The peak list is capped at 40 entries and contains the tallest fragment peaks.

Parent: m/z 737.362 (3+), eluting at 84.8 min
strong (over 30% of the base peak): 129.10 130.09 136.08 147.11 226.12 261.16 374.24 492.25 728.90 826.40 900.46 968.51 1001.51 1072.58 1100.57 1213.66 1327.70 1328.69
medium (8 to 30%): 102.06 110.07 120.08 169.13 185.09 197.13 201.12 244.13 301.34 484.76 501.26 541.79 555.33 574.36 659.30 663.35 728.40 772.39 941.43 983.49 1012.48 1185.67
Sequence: RLETYYN[+0.9840]ATEPVISFYDK - strong
Elemental formula: C102H148N22O33
Calculated monoisotopic mass: 2209.0579 Da
Backbone bonds with an ion: 8 of 17
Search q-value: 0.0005
Source protein: Adenylate kinase isoenzyme 1 (Ak1, Q9R0Y5)
Protein's organism: Mus musculus
Residues the ladder does not order: R1-Y5, T9-E10, P11-V12, S14-D17
Peak identities:
| m/z | ion |
|---|---|
| 147.11 | y1 |
| 659.30 | y5 |
| 772.39 | y6 |
| 968.51 | y8 |
| 484.76 | y8(2+) |
| 663.35 | b5 |
| 826.40 | b6 |
| 941.43 | b7 |
| 1012.48 | b8 |
| 129.10 | y1-H2O |
| 130.09 | y1-NH3 |
| 244.13 | y2-H2O |
| 102.06 | imm(E) |
| 120.08 | imm(F) |
| 136.08 | imm(Y) |

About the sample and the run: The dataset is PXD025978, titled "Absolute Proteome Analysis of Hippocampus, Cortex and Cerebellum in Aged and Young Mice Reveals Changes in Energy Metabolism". Organism of origin: Mus musculus. Experimental condition: strain: C57BL/10J; extract: SDS lysate, MED FASP LysC and trypsin digest. Proteins were proteolysed with trypsin. Acquisition details: instrument Q Exactive HF, fragmentation HCD.